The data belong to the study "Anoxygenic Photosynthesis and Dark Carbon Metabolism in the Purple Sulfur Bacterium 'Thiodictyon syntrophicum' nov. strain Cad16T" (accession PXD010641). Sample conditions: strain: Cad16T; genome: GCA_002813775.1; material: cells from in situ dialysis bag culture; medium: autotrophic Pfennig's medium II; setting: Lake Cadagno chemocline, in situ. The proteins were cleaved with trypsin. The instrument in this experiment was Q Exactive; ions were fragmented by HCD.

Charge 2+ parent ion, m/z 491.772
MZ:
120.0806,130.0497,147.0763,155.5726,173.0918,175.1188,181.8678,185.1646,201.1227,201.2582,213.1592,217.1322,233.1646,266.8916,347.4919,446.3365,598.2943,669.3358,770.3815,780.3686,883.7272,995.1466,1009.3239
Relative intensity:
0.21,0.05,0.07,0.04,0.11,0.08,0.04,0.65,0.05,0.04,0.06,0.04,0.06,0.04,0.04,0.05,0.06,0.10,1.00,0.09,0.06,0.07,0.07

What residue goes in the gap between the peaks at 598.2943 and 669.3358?
Taking the difference yields 71.0415, in agreement with alanine (A), residue mass 71.0371.

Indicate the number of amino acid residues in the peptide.
Residue count: 8.

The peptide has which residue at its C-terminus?
Arginine [R].

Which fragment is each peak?
120.0806 [F immonium] | 173.0918 [internal TA] | 175.1188 [y1] | 185.1646 [a2] | 213.1592 [b2] | 598.2943 [y4] | 669.3358 [y5] | 770.3815 [y6]

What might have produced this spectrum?
1. VITAEFFR	0.98

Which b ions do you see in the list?
b2.